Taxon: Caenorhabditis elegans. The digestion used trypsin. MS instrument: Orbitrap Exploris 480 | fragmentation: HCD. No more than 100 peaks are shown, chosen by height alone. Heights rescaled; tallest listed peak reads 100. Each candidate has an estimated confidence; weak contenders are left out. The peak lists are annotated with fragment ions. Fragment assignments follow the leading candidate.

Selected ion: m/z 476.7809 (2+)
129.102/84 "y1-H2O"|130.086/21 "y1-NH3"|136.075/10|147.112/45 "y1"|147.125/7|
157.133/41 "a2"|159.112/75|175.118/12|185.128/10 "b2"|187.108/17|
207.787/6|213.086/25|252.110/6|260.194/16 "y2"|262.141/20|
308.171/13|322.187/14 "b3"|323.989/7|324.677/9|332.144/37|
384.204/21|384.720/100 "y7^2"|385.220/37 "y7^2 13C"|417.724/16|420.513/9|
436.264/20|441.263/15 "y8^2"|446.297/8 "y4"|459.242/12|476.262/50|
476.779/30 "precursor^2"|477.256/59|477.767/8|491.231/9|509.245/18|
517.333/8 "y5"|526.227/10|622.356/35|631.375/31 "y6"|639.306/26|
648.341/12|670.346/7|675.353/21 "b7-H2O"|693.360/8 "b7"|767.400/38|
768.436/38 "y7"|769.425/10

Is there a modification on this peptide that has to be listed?
No.

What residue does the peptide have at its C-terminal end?
Residue: lysine (K).

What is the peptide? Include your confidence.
{"AIHNASVIK": "near certain"}

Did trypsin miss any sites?
No missed cleavages.

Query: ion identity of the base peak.
The ion observed at m/z 384.720 is y7^2. It represents the last 7 residues (HNASVIK), charge 2+.

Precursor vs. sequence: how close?
Theoretical m/z 476.7824; mass error -3.1 ppm.

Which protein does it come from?
C2H2-type domain-containing protein (CELE_Y79H2A.3, Q9U1R8), residues 1119 to 1127.